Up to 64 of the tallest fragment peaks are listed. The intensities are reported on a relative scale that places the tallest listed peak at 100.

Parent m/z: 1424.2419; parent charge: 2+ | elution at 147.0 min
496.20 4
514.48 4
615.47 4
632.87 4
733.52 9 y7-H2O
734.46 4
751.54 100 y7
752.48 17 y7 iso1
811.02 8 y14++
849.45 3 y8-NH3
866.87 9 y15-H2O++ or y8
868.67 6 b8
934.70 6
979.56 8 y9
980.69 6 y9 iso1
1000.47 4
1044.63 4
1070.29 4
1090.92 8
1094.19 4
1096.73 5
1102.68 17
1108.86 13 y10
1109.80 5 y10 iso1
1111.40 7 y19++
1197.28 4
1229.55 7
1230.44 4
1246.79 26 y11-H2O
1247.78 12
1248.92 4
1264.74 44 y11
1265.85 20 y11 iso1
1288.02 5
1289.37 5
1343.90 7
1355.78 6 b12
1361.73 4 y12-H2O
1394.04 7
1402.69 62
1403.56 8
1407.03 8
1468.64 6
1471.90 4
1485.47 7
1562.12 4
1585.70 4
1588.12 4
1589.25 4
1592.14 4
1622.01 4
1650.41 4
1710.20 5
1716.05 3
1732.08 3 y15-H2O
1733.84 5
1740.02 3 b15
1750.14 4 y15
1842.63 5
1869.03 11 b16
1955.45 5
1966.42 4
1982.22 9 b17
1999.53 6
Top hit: TVAILEQLTEEQLDREIDLTSAFGR
Match confidence: 0.90
Modifications: none | Elemental formula: C123H203N33O44 | Theoretical neutral mass: 2846.4662 Da | Precursor mass error: +1.1 ppm | Share of listed intensity explained: 53% | Bond coverage: 10 of 24 | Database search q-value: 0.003 | Protein match: Uncharacterized protein YjoA (yjoA, O34334) | Protein positions: 89-113 | Neutral mass: 2846.469 Da

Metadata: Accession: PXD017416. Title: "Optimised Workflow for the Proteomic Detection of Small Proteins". Biological source: Bacillus subtilis subsp. subtilis str. 168. Proteins were digested with trypsin. The technique used to fragment the peptides was CID. The fragment scans are low resolution (about ±0.5 m/z).